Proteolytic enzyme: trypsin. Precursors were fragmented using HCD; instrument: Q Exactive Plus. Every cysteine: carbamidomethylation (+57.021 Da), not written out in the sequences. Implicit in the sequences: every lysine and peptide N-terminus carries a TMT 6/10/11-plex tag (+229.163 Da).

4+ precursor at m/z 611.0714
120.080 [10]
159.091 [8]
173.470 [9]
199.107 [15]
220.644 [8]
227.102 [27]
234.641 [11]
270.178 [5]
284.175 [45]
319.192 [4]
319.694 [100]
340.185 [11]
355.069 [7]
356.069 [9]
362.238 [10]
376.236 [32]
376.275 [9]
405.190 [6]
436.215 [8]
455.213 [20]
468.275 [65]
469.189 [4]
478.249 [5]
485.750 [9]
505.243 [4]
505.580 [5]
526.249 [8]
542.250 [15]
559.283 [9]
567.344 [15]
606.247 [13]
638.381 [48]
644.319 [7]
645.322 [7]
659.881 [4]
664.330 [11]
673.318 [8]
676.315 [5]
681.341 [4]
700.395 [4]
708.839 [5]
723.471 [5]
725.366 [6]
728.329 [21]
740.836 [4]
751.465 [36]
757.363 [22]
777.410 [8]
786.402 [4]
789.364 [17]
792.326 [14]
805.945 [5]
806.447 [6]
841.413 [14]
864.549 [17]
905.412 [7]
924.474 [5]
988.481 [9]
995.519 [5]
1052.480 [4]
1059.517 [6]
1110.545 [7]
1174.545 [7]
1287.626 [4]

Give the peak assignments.
y3 +M[Oxidation]M[Oxidation]R = 469.19, y4 +H = 606.25, y5 +W = 792.33, y6 +L = 905.41, y7 +F = 1052.48, y10^2+ +LDA = 676.32, y11^2+ +E = 740.84, y12^2+ +P = 789.36, b2 +TH = 468.28, b2^2+ = 234.64, b3 +V = 567.34, b3^2+ = 284.18, b4 +A = 638.38, b4^2+ = 319.69, b5 +L = 751.47, b5^2+ = 376.24, b6 +L = 864.55, b10^2+ = 659.88, y3-64 = 405.19, y4-64 = 542.25, y5-64 = 728.33, y6-64 = 841.41, y7-64 = 988.48, y8-64 = 1059.52, y9-64 = 1174.55, y10-64 = 1287.63, y10-64^2+ = 644.32, y11-64^2+ = 708.84, y12-64^2+ = 757.36, a5 = 723.47, int PE-28 = 199.11, int PE = 227.10, int LPE = 340.19, int PELD = 455.21, int PELDA = 526.25, int PELDAF = 673.32, immonium F = 120.08, immonium W = 159.09

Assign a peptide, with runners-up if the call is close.
  THVALLPELDAFLWHM[Oxidation]M[Oxidation]R	99%

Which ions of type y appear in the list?
y3, y4, y5, y6, y7, y10, y11 and y12.

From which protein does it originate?
N-acetyltransferase-like protein (CTHT_0036120, G0S7A1, Chaetomium thermophilum), residues 247 to 264.

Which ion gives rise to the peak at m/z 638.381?
m/z 638.381: b4, the first 4 residues (THVA), charge 1+.